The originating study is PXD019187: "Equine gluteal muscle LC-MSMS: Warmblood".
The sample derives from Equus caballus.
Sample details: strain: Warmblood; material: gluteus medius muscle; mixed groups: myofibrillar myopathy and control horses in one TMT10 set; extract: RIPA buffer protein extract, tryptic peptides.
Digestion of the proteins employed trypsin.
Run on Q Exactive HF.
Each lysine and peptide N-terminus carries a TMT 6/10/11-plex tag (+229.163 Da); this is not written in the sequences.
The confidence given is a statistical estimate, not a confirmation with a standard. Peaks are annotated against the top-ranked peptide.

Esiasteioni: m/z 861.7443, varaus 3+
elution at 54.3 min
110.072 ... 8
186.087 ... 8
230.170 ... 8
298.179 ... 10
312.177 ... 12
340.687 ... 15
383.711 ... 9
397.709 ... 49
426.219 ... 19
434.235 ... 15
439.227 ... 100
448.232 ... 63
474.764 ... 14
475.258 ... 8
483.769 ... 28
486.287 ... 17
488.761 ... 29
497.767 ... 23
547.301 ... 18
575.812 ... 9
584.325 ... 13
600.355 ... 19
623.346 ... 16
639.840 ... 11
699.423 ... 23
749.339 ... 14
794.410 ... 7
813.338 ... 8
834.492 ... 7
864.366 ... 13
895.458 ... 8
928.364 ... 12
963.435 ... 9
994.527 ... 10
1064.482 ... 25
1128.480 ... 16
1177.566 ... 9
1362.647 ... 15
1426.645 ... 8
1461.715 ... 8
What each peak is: b2 +QQ 486.287 | b3 +H 623.346 | b3++ 312.177 | b4++ +G 340.687 | b5 +N 794.410 | b5++ 397.709 | b6 +T 895.458 | b6++ 448.232 | b7 +V 994.527 | b7++ 497.767 | b8++ +V 547.301 | b9++ +G 575.812 | b10++ +Q 639.840 | y7-CH4SO 813.338 | y8-CH4SO 928.364 | y10-CH4SO 1128.480 | y13-CH4SO 1426.645 | b6-H2O++ 439.227 | b7-H2O++ 488.761 | int GQ 186.087 | imm(H) 110.072 | tag ion 230.170
Top hit: QQHGNTVVGQITVDM[+15.9949]M[+15.9949]YGGMR
Probability correct: 0.40
Alternative assignments: QQHGNTVVGQITVDM[+15.9949]MYGGM[+15.9949]R - 0.25; QQHGNTVVGQITVDMM[+15.9949]YGGM[+15.9949]R - 0.20
The peaks do not settle the modification site.
Protein's organism: Equus caballus